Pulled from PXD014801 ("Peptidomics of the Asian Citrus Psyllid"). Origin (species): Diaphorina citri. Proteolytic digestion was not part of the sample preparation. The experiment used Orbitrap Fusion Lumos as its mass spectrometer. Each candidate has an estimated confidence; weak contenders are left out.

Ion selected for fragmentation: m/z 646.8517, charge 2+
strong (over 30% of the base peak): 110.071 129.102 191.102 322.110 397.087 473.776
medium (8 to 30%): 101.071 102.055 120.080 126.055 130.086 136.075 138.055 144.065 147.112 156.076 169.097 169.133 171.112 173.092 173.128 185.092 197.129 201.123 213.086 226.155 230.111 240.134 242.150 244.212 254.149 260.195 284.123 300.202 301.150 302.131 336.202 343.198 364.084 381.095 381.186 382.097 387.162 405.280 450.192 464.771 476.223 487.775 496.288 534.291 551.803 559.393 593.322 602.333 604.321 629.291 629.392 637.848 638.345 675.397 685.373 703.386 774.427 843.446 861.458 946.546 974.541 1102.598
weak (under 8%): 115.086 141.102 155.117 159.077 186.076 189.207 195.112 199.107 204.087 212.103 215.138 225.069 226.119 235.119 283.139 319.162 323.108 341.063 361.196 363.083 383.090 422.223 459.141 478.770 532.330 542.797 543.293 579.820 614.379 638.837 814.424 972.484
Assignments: 101.071 [Imm-Q], 120.080 [Imm-F], 173.092 [y2-H2O], 191.102 [y2], 301.150 [y3-H2O], 302.131 [y3-NH3], 319.162 [y3], 343.198 [b6-H2O^2], 361.196 [b3], 422.223 [b8-H2O^2], 476.223 [b4], 478.770 [b9-H2O^2], 487.775 [b9^2], 542.797 [b10-H2O^2], 543.293 [b10-NH3^2], 551.803 [b10^2], 593.322 [b11-H2O^2], 602.333 [b11^2], 604.321 [b5], 637.848 [precursor-H2O^2], 638.345 [precursor-NH3^2], 675.397 [a6], 685.373 [b6-H2O], 703.386 [b6], 774.427 [b7], 843.446 [b8-H2O], 861.458 [b8], 946.546 [a9], 974.541 [b9], 1102.598 [b10]
Suggested sequence: GFRDKVASLQTA
Probability correct: 0.99
Formula: C56H93N17O18
Precursor mass error: +0.3 ppm
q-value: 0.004
Precursor neutral mass: 1291.689 Da